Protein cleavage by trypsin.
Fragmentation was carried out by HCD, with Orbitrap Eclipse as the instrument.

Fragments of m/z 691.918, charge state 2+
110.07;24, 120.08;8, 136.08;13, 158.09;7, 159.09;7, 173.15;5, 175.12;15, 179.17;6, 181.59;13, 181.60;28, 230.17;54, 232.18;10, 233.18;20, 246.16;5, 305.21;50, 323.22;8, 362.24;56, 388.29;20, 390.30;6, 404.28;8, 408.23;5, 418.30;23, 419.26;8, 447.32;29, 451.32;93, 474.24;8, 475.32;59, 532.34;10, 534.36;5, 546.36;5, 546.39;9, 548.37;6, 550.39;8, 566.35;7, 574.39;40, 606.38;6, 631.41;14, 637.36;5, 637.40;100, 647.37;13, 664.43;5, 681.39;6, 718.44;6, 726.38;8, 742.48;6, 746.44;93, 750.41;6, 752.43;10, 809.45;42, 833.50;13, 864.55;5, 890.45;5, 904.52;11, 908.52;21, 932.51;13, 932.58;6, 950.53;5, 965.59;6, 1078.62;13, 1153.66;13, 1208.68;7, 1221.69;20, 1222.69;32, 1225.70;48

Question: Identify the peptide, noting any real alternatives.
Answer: [TMTpro]-GIVGDWK[TMTpro] (confidence 99%)

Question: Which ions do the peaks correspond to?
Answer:
  451.32 y1
  637.40 y2
  752.43 y3
  809.45 y4
  908.52 y5
  362.24 b1
  475.32 b2
  574.39 b3
  631.41 b4
  746.44 b5
  932.51 b6
  447.32 a2
  546.39 a3
  718.44 a5
  904.52 a6
  159.09 Imm-W
  305.21 intact tag
Probable second peptide in the scan: [TMTpro]-LTSLNVK[TMTpro] (2+), giving y2 550.39, b3 606.38, y3 664.43, b5 833.50, y5 864.55, b6 932.58, y6 965.59